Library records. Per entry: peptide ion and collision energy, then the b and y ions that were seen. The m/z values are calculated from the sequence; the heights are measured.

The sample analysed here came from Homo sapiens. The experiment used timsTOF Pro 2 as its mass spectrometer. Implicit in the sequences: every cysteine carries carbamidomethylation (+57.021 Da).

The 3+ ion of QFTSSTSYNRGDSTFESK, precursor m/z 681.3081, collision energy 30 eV
234.145:22 "y2"
276.134:37 "b2"
570.768:56 "y10(2+)"
695.815:41 "y12(2+)"
746.339:65 "y13(2+)"
789.855:44 "y14(2+)"
833.371:100 "y15(2+)"
883.895:33 "y16(2+)"
957.429:19 "y17(2+)"

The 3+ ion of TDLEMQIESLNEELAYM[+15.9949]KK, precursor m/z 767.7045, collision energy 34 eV
217.082:64 "b2"
275.208:40 "y2"
330.166:45 "b3"
422.243:50 "y3"
459.209:62 "b4"
514.260:45 "y8(2+)"
571.282:28 "y9(2+)"
585.307:7 "y4"
590.249:72 "b5"
627.824:34 "y10(2+)"
656.344:42 "y5"
671.340:58 "y11(2+)"
718.308:42 "b6"
735.861:59 "y12(2+)"
769.428:33 "y6"
792.403:40 "y13(2+)"
831.392:25 "b7"
856.432:72 "y14(2+)"
898.470:26 "y7"
921.952:48 "y15(2+)"
986.474:100 "y16(2+)"
1027.513:21 "y8"
1043.016:41 "y17(2+)"
1100.529:28 "y18(2+)"
1341.672:7 "y11"
1470.714:26 "y12"

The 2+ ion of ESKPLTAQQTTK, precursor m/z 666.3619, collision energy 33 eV
248.160:9 "y2"
345.177:11 "b3"
349.208:22 "y3"
442.230:10 "b4"
477.267:15 "y4"
555.314:19 "b5"
605.325:22 "y5"
656.361:7 "b6"
676.362:16 "y6"
727.398:2 "b7"
777.410:30 "y7"
855.457:7 "b8"
890.494:21 "y8"
983.516:5 "b9"
987.547:100 "y9"
1084.563:5 "b10"
1115.642:8 "y10"

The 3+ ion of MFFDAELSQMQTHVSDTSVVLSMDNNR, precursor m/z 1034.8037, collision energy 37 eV
403.205:39 "y3"
426.185:69 "b3"
518.232:51 "y4"
524.266:45 "y9(2+)"
541.212:15 "b4"
612.249:39 "b5"
649.272:49 "y5"
675.820:44 "y12(2+)"
736.304:100 "y6"
741.291:63 "b6"
849.388:29 "y7"
854.375:17 "b7"
876.890:35 "b15(2+)"
887.923:32 "y16(2+)"
941.407:50 "b8"
948.457:59 "y8"
951.952:30 "y17(2+)"
984.927:41 "b17(2+)"
1017.473:31 "y18(2+)"
1028.443:52 "b18(2+)"
1047.525:43 "y9"
1069.466:46 "b9"
1077.977:66 "b19(2+)"
1081.502:34 "y19(2+)"
1125.018:48 "y20(2+)"
1127.511:74 "b20(2+)"
1134.557:6 "y10"
1181.560:34 "y21(2+)"
1184.053:43 "b21(2+)"
1227.569:36 "b22(2+)"
1281.600:39 "y23(2+)"
1293.090:32 "b23(2+)"
1339.113:41 "y24(2+)"
1350.632:6 "y12"
1412.647:45 "y25(2+)"
1437.664:15 "y13"

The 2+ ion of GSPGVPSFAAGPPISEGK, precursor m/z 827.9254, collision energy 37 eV
299.135:28 "b4"
398.203:28 "b5"
420.209:30 "y4"
495.256:43 "b6"
582.288:16 "b7"
630.346:36 "y6"
727.398:32 "y7"
729.357:35 "b8"
784.420:22 "y8"
800.394:15 "b9"
855.457:36 "y9"
871.431:29 "b10"
926.494:28 "y10"
928.452:31 "b11"
1073.563:8 "y11"
1160.595:17 "y12"
1235.642:22 "b14"
1257.647:100 "y13"
1356.716:23 "y14"

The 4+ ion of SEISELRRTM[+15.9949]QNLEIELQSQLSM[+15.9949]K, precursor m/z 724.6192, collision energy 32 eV
381.180:69 "y3"
494.264:72 "y4"
709.355:65 "y6"
787.901:87 "b13(2+)"
837.413:56 "y7"
852.423:97 "b14(2+)"
908.965:38 "b15(2+)"
912.448:74 "y15(2+)"
950.498:62 "y8"
973.486:100 "b16(2+)"
1094.057:34 "b18(2+)"
1201.603:97 "b20(2+)"

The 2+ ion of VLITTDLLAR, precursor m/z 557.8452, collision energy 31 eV
246.156:12 "y2"
326.244:16 "b3"
359.240:16 "y3"
427.292:10 "b4"
472.324:12 "y4"
587.351:12 "y5"
643.366:11 "b6"
688.399:33 "y6"
789.446:100 "y7"
902.531:41 "y8"
1015.615:4 "y9"

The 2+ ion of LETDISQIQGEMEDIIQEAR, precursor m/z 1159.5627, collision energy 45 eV
459.209:40 "b4"
503.257:99 "y4"
572.293:100 "b5"
616.341:81 "y5"
659.325:44 "b6"
729.425:37 "y6"
787.383:99 "b7"
844.452:84 "y7"
900.467:69 "b8"
973.495:61 "y8"
1028.526:89 "b9"
1104.535:53 "y9"
1214.590:30 "b11"
1233.578:73 "y10"
1290.599:76 "y11"
1418.658:14 "y12"
1531.742:33 "y13"
1659.801:56 "y14"

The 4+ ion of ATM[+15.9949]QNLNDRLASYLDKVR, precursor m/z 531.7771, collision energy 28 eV
274.187:79 "y2"
397.232:100 "y6(2+)"
402.282:53 "y3"
440.748:95 "y7(2+)"
517.309:82 "y4"
610.859:56 "y10(2+)"
630.393:70 "y5"
668.373:58 "y11(2+)"
725.394:41 "y12(2+)"
781.936:65 "y13(2+)"
838.958:68 "y14(2+)"
880.489:68 "y7"
902.987:15 "y15(2+)"
951.526:47 "y8"

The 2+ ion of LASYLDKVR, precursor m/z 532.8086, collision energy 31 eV
272.160:5 "b3"
274.187:3 "y2"
402.282:5 "y3"
435.224:2 "b4"
517.309:39 "y4"
548.308:4 "b5"
630.393:100 "y5"
663.335:5 "b6"
791.430:2 "b7"
793.457:45 "y6"
880.489:98 "y7"
890.498:1 "b8"
951.526:42 "y8"